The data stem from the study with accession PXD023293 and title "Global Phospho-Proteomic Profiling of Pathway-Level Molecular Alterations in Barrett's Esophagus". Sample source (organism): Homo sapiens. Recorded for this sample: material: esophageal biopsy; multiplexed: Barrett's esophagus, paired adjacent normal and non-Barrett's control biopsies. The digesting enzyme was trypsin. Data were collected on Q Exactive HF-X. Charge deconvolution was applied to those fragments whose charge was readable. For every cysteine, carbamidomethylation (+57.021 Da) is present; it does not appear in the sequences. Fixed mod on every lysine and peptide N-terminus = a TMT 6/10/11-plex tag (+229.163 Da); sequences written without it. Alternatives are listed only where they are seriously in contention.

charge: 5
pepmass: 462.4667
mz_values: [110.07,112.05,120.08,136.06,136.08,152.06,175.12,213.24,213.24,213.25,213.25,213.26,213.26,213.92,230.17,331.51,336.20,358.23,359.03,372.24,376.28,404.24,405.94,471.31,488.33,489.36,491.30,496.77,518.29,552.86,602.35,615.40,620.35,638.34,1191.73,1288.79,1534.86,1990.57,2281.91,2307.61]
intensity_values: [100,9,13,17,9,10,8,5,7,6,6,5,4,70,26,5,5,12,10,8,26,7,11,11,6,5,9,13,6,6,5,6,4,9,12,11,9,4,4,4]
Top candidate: QLMHSGHPSEKEIK (0.99)
Mods: only the fixed ones
Elemental formula: C93[13C]12H173N24[15N]3O28S
Calculated monoisotopic mass: 2307.2978 Da
Precursor mass error: -0.3 ppm
Bond coverage: 9 of 13
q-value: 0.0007
Protein: Spectrin beta chain, non-erythrocytic 1 (SPTBN1, Q01082)
Precursor neutral mass: 2307.297 Da
Identified fragments: 376.28 (y1), 489.36 (y2), 488.33 (y4++), 552.86 (y5++), 1191.73 (y6), 1288.79 (y7), 358.23 (b1), 471.31 (b2), 602.35 (b3), 110.07 (immonium H), 230.17 (intact tag)